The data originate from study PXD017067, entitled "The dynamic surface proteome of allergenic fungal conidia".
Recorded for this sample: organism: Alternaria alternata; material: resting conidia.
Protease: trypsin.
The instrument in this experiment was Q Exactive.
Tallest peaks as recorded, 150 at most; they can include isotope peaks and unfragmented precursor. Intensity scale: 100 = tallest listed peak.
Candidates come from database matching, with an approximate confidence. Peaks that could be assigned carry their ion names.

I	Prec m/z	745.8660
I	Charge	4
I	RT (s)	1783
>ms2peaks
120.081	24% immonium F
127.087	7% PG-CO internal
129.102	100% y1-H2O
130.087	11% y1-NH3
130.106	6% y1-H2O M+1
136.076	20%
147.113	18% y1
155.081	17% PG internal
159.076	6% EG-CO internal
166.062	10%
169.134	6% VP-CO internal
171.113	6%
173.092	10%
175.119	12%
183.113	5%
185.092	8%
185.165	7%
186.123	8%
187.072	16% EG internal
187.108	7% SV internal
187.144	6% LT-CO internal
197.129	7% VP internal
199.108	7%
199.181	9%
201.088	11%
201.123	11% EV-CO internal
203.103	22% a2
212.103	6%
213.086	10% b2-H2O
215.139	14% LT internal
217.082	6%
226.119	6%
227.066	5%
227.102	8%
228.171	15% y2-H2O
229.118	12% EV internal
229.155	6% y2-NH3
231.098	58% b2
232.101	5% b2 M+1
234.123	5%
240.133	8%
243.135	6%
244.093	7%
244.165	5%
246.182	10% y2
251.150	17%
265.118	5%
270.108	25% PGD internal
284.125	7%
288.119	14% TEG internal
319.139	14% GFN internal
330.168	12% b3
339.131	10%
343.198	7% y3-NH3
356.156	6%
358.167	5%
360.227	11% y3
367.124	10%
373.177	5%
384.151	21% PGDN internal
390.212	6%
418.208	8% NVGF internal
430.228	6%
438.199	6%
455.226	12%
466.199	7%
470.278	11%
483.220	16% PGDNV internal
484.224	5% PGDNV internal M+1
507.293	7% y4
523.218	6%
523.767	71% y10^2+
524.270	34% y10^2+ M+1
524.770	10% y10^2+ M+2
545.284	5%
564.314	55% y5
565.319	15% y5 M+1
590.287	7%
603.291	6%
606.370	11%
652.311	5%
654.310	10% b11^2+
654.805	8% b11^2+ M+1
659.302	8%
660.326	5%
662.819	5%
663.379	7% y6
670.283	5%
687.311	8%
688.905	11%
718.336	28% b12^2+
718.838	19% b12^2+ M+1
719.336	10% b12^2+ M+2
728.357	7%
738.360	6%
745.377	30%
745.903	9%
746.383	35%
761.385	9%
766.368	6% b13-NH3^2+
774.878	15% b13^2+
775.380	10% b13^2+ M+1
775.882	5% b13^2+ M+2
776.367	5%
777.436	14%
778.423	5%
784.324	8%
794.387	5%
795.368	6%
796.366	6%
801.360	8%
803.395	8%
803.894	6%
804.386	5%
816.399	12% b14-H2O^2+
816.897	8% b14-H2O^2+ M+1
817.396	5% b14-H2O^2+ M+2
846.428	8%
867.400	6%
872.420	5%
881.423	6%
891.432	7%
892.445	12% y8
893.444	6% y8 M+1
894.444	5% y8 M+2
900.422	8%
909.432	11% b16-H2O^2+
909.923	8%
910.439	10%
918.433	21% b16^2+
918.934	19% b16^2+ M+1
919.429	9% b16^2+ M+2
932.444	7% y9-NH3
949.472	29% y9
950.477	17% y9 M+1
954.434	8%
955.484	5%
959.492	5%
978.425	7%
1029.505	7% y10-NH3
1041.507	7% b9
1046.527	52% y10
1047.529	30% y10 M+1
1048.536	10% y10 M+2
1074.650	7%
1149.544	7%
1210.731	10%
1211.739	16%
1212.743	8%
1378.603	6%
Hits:
1. TEVKSVEMHHEQLTEGVPGDNVGFNVK (0.99)
Modified residues: none
Calculated mass: 2979.4396 Da
Mass error: -1.6 ppm
Bonds covered: 16 of 26
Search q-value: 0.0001
Measured neutral mass: 2979.435 Da